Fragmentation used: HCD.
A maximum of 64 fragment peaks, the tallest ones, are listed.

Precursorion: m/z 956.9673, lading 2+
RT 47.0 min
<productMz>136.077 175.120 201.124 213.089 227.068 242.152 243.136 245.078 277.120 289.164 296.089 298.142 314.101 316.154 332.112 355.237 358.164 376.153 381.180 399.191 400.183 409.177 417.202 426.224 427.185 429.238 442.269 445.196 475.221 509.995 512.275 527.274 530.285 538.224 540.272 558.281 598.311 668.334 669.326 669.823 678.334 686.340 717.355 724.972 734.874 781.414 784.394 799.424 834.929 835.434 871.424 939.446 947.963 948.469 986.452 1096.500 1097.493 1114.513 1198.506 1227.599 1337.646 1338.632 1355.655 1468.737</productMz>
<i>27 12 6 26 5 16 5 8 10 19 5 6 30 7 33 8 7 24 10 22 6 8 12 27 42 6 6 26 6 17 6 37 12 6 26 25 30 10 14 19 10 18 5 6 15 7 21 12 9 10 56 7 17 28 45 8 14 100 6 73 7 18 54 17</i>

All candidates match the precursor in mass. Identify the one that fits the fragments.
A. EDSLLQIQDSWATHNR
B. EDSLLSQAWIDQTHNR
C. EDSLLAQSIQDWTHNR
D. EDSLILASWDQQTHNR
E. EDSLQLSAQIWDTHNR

A: EDSLLQIQDSWATHNR.

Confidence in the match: very strong, 99%
Peak assignments: 175.12 y1 +R | 289.16 y2 +N | 426.22 y3 +H | 527.27 y4 +T | 598.31 y5 +A | 784.39 y6 +W | 871.42 y7 +S | 986.45 y8 +D | 1114.51 y9 +Q | 1227.60 y10 +I | 1355.66 y11 +Q | 678.33 y11++ | 1468.74 y12 +L | 734.87 y12++ | 834.93 y14++ +SL | 245.08 b2 +ED | 332.11 b3 +S | 445.20 b4 +L | 558.28 b5 +L | 686.34 b6 +Q | 799.42 b7 +I | 1096.50 y9-H2O | 1097.49 y9-NH3 | 1337.65 y11-H2O | 1338.63 y11-NH3 | 669.33 y11-H2O++ | 669.82 y11-NH3++ | 227.07 b2-H2O | 314.10 b3-H2O | 427.19 b4-H2O | 540.27 b5-H2O | 668.33 b6-H2O | 781.41 b7-H2O | 417.20 a4 | 530.29 a5 | 947.96 precursor-H2O++ | 201.12 int SL | 242.15 int LQ | 298.14 int DSL-H2O | 316.15 int DSL | 355.24 int LLQ | 429.24 int DSLL | 442.27 int SLLQ | 835.43 y14++ isotope | 948.47 precursor-H2O++ isotope